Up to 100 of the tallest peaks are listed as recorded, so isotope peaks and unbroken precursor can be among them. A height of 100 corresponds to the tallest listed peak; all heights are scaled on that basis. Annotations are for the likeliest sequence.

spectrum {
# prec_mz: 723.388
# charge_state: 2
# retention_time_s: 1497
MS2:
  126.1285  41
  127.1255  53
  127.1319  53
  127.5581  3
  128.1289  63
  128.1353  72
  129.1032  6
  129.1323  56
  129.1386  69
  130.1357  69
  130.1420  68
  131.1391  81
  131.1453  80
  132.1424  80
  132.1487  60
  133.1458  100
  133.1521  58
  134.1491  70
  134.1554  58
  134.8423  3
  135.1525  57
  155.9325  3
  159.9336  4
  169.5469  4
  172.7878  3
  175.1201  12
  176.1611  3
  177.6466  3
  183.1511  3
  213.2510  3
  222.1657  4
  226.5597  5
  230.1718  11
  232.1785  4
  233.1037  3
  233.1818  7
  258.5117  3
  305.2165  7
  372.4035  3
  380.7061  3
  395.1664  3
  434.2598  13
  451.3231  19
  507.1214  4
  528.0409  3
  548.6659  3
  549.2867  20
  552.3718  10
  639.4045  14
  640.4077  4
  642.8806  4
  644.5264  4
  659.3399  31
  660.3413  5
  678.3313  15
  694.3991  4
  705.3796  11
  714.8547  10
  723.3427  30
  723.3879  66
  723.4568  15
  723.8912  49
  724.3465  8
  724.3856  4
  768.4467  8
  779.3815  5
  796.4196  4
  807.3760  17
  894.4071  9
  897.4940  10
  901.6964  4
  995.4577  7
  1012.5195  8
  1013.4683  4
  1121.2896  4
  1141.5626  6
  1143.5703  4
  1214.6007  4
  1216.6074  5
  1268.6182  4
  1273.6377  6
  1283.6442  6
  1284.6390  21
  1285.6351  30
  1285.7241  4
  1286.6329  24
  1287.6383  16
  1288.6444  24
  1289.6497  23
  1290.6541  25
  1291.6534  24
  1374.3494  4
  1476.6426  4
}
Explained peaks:
- 451.3231: y1 +K(+304.21)
- 552.3718: y2 +T
- 639.4045: y3 +S
- 768.4467: y4 +E
- 897.4940: y5 +E
- 1012.5195: y6 +D
- 434.2598: b1 +(+304.21)-E
- 549.2867: b2 +D
- 678.3313: b3 +E
- 807.3760: b4 +E
- 894.4071: b5 +S
- 995.4577: b6 +T
- 779.3815: a4
- 723.3879: precursor++
- 305.2165: intact tag
- 126.1285: tag reporter
- 127.1255: tag reporter
- 127.1319: tag reporter
- 128.1289: tag reporter
- 128.1353: tag reporter
- 129.1323: tag reporter
- 129.1386: tag reporter
- 130.1357: tag reporter
- 130.1420: tag reporter
- 131.1391: tag reporter
- 131.1453: tag reporter
- 132.1424: tag reporter
- 132.1487: tag reporter
- 133.1458: tag reporter
- 133.1521: tag reporter
- 134.1491: tag reporter
- 134.1554: tag reporter
- 135.1525: tag reporter
- 640.4077: y3 isotope
- 723.8912: precursor++ isotope
Peptide call: (+304.21)-EDEESTK(+304.21)
Reliability: secure
PTMs: a TMTpro tag on the N-terminus and a TMTpro tag on K7; Chemical formula: C48[13C]14H102N10[15N]4O24; Monoisotopic mass: 1444.7542 Da; Bond coverage: 6 of 6; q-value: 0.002; Protein: E3 ubiquitin-protein ligase TRIP12 (Trip12, G5E870); Taxon: Mus musculus; Precursor neutral mass: 1444.761 Da

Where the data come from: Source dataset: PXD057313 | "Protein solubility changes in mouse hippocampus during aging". Species of origin: Mus musculus. The sample: run type: fraction series; material: hippocampus; fraction: 13. The sample was digested using trypsin. Fragment spectra were generated by HCD and measured on Orbitrap Exploris 480.